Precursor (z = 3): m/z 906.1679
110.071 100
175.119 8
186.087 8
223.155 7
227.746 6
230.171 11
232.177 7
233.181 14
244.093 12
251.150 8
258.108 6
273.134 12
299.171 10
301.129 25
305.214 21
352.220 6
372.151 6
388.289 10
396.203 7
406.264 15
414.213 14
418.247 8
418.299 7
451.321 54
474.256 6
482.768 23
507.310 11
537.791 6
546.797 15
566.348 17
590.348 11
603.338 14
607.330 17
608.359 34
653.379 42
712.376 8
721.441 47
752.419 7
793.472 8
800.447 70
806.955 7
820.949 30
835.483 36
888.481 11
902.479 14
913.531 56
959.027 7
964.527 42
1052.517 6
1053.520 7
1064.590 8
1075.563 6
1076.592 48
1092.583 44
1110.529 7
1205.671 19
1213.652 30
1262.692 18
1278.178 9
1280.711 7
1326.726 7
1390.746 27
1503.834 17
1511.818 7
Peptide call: [TMTpro]-TTTLNEQLGQIHYIFSDK[TMTpro] (99%)
Theoretical neutral mass: 2715.4729 Da; Mass error: +3.3 ppm; Cleavages seen: 17 of 17; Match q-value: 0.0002; From protein: Phospholipid-transporting ATPase IC (ATP8B1, O43520); Protein positions: 438-455; Protein's organism: Homo sapiens; Precursor neutral mass: 2715.482 Da
Explained peaks: 110.071 is imm(H), 186.087 is internal GQ, 223.155 is internal IH-CO, 244.093 is internal NE, 251.150 is internal IH, 258.108 is internal EQ, 273.134 is internal HY-CO, 299.171 is internal QLG, 301.129 is internal HY, 305.214 is tag ion, 372.151 is internal NEQ, 406.264 is b1+, 414.213 is internal IHY, 451.321 is y1+, 507.310 is b2+, 566.348 is y2+, 590.348 is b3-H2O+, 607.330 is y7++, 608.359 is b3+, 653.379 is y3+, 721.441 is b4+, 800.447 is y4+, 820.949 is b12++, 835.483 is b5+, 902.479 is b13++, 913.531 is y5+, 959.027 is b14++, 964.527 is b6+, 1064.590 is a7+, 1075.563 is b7-NH3+, 1076.592 is y6+, 1092.583 is b7+, 1205.671 is b8+, 1213.652 is y7+, 1262.692 is b9+, 1326.726 is y8+, 1390.746 is b10+, 1503.834 is b11+, 1511.818 is y10+

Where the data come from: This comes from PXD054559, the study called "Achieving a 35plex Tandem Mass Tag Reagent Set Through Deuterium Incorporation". Organism of origin: Homo sapiens. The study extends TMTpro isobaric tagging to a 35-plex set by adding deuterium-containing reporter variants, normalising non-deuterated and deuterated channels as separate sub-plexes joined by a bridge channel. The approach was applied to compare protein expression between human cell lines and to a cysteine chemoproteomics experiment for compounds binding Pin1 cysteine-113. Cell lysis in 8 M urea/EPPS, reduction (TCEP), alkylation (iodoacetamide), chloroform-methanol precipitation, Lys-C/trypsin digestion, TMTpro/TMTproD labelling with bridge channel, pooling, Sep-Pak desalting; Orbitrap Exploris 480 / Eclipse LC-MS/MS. Sample details: material: cells. The protease used was trypsin. Fragmentation = HCD.